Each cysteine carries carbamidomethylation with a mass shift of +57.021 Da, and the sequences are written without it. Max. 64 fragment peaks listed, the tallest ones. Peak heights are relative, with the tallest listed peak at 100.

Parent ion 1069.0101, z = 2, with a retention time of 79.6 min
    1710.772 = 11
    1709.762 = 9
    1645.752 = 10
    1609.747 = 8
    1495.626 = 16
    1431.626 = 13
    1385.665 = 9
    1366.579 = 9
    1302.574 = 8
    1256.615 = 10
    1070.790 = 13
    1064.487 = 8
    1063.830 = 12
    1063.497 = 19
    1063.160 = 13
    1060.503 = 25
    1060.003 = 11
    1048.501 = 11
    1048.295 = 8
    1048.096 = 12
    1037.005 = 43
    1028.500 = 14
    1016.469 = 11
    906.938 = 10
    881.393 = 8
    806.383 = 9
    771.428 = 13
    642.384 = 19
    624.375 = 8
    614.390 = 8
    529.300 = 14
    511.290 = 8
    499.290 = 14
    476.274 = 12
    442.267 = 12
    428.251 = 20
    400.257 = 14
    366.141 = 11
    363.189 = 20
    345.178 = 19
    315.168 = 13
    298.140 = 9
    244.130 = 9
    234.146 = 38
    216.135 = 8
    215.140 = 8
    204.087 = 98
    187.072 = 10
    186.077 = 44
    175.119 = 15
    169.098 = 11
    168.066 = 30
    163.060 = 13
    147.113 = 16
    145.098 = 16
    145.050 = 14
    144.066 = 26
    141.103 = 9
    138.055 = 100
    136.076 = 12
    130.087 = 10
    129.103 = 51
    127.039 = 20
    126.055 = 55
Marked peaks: [(147.113, "y1"), (234.146, "y2"), (363.189, "y3"), (476.274, "y4"), (881.393, "y7"), (1366.579, "y11"), (1495.626, "y12"), (1709.762, "y14"), (315.168, "b3"), (428.251, "b4"), (529.300, "b5"), (642.384, "b6"), (771.428, "b7"), (1256.615, "b11"), (1385.665, "b12"), (129.103, "y1-18"), (130.087, "y1-17"), (216.135, "y2-18"), (345.178, "y3-18"), (1431.626, "y12-64"), (1645.752, "y14-64"), (169.098, "b2-17"), (298.140, "b3-17"), (511.290, "b5-18"), (624.375, "b6-18"), (400.257, "a4"), (614.390, "a6"), (1037.005, "p-64^2"), (1060.003, "p-18^2"), (1060.503, "p-18^2 13C"), (1710.772, "y14 13C")]
First choice: KGEITIENNQEEM(ox)EIESK
Chance of being right: 99%
PTMs: oxidation on M13
Precursor error: +7.7 ppm
Species: Bombyx mori
Observed mass: 2136.006 Da
Order not shown by the fragments: K1-E3, N8-E11, M13-E14

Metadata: Source species: Bombyx mori. Conditions of this sample: extract: HILIC glycopeptide enrichment, trypsin in-solution digest. Peptides were generated by digestion with trypsin. Instrument and fragmentation method: Q Exactive HF, HCD.